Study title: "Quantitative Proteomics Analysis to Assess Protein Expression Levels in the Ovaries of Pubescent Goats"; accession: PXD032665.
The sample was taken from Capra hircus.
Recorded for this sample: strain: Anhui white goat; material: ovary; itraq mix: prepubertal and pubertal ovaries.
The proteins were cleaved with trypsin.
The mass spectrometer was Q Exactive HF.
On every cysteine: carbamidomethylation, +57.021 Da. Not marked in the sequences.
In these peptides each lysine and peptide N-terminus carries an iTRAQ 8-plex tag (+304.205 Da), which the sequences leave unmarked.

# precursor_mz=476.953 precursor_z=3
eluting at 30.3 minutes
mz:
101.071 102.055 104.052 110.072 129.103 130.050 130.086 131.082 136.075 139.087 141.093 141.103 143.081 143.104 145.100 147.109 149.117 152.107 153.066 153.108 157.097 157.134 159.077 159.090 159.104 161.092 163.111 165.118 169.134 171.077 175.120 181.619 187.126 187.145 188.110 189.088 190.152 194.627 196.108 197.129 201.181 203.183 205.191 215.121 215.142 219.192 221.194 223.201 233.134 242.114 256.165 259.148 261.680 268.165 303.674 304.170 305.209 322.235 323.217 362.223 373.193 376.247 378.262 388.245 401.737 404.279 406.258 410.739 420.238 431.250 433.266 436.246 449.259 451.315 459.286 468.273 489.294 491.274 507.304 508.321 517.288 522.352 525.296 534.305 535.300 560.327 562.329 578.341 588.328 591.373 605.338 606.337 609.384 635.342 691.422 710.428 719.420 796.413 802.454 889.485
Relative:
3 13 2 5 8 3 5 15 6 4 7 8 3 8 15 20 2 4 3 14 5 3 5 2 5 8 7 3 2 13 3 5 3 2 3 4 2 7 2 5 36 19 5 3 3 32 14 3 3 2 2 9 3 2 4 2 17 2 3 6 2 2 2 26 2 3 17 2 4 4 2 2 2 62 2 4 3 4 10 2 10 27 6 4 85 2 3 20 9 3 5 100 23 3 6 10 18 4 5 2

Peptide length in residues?
Peptide length = 8 residues.

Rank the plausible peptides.
- TEALTSAK	0.99

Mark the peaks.
451.315: y1
522.352: y2
261.680: y2²⁺
609.384: y3
710.428: y4
406.258: b1
535.300: b2
606.337: b3
719.420: b4
591.373: y3-H2O
517.288: b2-H2O
588.328: b3-H2O
802.454: b5-H2O
889.485: b6-H2O
378.262: a1
507.304: a2
578.341: a3
691.422: a4
131.082: int SA-CO
159.077: int SA
102.055: imm E
305.209: whole tag

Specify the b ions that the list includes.
b1, b2, b3 and b4.

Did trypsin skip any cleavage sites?
None present.